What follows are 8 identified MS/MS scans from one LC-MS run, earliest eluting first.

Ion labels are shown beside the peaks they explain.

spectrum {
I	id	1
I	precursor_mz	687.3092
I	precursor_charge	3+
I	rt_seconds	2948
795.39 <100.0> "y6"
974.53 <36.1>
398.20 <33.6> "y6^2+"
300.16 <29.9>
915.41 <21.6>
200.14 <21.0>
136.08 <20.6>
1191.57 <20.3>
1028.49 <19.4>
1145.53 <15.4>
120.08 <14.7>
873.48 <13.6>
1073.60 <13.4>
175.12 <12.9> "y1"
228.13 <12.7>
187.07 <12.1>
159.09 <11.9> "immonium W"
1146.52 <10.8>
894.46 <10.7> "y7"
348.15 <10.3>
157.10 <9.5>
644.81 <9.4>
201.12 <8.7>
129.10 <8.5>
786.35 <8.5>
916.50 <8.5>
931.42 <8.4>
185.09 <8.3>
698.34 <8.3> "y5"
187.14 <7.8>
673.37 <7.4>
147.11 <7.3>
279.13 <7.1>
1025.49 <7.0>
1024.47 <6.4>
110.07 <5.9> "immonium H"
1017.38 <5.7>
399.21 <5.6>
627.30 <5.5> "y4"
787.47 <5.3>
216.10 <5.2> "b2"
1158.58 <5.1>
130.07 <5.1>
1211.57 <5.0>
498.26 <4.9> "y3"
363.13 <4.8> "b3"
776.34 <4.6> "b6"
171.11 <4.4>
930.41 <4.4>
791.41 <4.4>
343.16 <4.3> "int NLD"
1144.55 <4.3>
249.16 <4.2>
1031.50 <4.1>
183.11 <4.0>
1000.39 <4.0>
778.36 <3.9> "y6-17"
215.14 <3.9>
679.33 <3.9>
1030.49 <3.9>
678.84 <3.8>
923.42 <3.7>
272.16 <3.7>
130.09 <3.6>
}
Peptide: NTM(+15.99)WNLDGSMVPAEWHR (0.99)
Apparently also in the isolation window: DALVTSLQEQLR (2+), giving 187.07 -> b2, 300.16 -> b3, 673.37 -> y5, 873.48 -> y7, 974.53 -> y8, 1073.60 -> y9

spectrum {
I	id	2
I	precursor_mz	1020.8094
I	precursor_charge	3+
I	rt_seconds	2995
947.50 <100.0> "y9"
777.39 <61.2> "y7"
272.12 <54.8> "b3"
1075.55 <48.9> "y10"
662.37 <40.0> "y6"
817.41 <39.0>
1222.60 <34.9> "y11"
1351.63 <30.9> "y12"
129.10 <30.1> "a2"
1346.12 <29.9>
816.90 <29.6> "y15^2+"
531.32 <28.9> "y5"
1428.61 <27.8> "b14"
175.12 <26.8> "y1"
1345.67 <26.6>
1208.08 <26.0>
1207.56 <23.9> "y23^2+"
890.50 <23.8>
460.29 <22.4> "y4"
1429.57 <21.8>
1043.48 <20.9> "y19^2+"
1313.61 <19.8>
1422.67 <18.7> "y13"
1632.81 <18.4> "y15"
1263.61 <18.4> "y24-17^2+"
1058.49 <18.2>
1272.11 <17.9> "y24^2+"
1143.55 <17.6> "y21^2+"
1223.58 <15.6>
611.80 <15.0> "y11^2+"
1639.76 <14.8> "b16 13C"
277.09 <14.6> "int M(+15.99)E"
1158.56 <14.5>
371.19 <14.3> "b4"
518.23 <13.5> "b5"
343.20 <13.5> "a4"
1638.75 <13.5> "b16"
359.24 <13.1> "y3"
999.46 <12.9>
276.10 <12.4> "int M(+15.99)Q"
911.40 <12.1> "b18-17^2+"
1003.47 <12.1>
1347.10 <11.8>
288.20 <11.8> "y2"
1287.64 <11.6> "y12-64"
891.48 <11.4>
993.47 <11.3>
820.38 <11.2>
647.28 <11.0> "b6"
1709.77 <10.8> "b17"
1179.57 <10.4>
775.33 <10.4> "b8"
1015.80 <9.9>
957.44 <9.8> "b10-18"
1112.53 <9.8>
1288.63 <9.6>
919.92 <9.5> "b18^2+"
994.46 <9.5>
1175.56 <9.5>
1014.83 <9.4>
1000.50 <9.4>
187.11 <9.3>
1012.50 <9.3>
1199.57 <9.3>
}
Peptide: GVDVM(+15.99)EGASIHSNDPLAEM(+15.99)QGLDMATAIR (0.99)

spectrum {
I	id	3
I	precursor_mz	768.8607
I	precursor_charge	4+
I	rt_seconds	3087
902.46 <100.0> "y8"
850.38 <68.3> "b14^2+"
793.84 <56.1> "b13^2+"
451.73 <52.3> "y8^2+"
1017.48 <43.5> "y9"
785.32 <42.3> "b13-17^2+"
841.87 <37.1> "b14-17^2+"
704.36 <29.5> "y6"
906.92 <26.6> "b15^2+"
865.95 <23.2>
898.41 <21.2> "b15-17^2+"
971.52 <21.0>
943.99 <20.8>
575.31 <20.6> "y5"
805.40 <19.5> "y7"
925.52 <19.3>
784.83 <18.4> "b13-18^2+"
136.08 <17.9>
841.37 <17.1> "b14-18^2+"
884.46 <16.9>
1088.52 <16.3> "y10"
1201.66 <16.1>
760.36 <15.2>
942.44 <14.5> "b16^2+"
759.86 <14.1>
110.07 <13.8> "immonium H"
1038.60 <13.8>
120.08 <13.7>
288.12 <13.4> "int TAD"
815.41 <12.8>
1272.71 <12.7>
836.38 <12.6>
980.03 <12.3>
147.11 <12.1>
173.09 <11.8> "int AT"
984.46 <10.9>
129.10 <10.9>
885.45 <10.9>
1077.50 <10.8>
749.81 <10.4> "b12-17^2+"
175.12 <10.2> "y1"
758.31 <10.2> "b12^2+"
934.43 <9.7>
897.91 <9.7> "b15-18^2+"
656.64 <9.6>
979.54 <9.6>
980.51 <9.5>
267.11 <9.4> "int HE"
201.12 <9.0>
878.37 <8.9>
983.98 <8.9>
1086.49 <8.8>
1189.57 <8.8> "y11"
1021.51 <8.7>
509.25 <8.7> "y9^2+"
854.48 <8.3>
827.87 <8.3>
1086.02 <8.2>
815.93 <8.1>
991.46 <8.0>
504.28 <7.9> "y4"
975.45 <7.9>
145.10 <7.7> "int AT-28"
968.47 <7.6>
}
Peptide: QQHEESMHHELEALLATADPTEAEISR (0.99)
Apparently also in the isolation window: ISM(+15.99)AGVTSGNVAYLAEGIHAVTK (3+), giving 147.11 -> y1, 201.12 -> b2, 854.48 -> y8, 934.43 -> b10, 1038.60 -> y10, 1201.66 -> y11

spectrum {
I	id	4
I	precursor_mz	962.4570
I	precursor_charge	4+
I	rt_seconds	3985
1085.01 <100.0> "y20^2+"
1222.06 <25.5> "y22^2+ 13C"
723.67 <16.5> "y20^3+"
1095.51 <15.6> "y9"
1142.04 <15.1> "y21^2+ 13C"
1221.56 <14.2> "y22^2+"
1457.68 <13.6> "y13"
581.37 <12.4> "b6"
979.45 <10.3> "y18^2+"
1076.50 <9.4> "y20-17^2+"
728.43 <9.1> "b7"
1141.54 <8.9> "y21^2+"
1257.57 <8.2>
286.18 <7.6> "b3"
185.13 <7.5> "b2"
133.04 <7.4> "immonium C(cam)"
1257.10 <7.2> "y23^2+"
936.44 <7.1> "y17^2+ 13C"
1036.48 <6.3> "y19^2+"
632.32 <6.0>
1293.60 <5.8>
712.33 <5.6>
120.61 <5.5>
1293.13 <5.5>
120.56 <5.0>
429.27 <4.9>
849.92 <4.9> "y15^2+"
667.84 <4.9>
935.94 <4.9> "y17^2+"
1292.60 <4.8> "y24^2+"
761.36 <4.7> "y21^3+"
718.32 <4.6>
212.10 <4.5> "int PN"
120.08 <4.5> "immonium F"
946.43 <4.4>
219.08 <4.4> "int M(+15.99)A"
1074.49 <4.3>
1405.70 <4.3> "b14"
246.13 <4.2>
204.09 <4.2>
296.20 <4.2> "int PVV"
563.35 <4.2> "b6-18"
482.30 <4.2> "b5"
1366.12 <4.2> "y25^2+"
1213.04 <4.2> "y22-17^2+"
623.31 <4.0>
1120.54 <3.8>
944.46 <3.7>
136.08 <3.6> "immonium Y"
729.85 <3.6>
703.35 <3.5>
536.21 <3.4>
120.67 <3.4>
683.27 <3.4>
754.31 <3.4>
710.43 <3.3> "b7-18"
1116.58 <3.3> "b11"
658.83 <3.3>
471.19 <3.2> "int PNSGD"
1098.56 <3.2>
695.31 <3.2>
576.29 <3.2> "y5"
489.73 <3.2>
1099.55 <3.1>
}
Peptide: LATPVVFSDSVM(+15.99)AAC(+57.02)LPNSGDIQPHGAPC(+57.02)YVTGWGR (0.99)

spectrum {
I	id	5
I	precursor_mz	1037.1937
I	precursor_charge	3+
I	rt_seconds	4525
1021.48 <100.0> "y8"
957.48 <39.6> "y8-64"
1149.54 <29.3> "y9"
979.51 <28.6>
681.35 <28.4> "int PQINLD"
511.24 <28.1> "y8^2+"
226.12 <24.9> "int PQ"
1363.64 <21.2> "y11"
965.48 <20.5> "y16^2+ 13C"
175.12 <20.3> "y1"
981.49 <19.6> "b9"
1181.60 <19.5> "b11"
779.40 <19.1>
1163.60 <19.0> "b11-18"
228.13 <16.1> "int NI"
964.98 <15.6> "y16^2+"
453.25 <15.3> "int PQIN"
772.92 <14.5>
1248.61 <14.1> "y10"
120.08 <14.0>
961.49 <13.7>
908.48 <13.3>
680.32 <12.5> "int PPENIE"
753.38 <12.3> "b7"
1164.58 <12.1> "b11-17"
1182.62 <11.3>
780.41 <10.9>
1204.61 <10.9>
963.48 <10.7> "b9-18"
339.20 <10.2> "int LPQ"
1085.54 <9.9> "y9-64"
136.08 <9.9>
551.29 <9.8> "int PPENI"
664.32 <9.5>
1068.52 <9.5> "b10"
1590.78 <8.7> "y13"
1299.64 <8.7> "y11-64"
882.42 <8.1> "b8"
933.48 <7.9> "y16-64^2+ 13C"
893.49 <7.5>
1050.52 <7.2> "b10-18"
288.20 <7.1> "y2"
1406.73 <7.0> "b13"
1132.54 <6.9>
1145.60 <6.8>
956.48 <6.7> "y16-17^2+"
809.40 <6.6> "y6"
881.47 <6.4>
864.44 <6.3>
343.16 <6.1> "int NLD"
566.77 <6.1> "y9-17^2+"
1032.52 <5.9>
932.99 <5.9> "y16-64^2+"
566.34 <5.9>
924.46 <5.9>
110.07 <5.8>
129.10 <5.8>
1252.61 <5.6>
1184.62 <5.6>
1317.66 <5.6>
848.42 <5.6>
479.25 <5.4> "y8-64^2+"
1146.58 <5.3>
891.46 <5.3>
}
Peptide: TTPPENIEVSLPQINLDVQPDM(+15.99)NM(+15.99)LIR (0.99)

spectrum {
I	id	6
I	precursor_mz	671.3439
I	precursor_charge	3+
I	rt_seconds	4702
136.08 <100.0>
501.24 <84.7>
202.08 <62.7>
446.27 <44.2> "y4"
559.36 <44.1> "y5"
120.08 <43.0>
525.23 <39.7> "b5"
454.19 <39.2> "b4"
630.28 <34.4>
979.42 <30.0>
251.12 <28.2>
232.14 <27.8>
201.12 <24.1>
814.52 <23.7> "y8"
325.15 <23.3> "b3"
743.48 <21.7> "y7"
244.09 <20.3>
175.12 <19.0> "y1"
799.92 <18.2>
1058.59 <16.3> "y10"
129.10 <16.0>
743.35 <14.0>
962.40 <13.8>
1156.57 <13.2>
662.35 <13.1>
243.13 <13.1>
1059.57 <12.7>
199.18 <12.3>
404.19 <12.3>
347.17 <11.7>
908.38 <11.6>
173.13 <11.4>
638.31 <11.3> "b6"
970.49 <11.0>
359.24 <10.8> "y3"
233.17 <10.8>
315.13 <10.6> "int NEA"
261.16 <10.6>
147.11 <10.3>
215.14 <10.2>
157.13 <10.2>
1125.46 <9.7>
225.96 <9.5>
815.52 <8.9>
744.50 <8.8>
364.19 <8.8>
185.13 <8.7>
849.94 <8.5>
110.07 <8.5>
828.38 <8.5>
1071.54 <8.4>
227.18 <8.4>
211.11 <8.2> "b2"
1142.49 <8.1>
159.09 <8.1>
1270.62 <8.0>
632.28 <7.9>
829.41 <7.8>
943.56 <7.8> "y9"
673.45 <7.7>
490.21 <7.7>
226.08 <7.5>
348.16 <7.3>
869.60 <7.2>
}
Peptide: (-17.03)-QVNEALSTQDEAALLSALR (0.90)

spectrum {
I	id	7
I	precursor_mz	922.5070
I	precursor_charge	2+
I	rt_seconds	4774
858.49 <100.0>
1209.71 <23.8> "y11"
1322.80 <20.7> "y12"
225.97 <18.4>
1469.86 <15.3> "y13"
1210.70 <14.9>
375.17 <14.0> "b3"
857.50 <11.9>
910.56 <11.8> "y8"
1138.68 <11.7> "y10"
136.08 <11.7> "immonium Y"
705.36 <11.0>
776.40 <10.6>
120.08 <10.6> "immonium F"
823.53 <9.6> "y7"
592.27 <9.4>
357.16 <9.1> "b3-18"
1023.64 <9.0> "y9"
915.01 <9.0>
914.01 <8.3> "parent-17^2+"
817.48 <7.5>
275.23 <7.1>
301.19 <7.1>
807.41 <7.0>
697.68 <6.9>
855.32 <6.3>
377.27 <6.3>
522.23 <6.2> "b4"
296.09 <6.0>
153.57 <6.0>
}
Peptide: NPYFLADLSHAITLLR (0.90)

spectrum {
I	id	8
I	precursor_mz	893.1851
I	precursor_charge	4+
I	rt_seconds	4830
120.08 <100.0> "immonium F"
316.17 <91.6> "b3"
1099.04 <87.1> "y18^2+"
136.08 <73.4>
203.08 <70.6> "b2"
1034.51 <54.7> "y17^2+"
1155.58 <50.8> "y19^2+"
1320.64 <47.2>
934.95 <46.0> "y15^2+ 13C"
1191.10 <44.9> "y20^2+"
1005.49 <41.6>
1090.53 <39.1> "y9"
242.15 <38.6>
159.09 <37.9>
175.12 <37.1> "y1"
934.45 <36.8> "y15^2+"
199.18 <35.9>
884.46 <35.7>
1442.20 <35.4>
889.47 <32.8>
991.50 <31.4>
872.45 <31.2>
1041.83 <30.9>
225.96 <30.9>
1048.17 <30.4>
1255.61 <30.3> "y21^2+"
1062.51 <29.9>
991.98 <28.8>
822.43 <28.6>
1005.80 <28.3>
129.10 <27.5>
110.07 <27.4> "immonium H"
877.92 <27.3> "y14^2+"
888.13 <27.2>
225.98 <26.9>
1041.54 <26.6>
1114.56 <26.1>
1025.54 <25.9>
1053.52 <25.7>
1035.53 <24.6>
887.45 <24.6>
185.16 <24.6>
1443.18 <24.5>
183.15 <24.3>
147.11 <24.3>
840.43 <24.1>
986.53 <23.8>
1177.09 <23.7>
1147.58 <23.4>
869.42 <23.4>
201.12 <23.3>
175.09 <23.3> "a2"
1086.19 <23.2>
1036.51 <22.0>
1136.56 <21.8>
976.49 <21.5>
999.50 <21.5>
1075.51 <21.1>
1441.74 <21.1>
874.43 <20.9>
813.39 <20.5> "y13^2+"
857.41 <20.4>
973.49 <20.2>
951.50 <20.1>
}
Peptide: MALIQMGSVEEAIESLIEFHNHDLGENHHLR (0.90)

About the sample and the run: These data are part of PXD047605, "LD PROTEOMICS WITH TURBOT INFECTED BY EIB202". The sample was sourced from Scophthalmus maximus. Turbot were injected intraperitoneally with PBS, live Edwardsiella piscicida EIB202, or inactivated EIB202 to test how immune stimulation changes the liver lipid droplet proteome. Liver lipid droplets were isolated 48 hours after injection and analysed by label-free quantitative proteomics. Experimental condition: material: liver lipid droplets; time: 48 hours post-injection; treatment: PBS injection (control). Protease for the digest: trypsin. The instrument in this experiment was Q Exactive HF; ions were fragmented by HCD.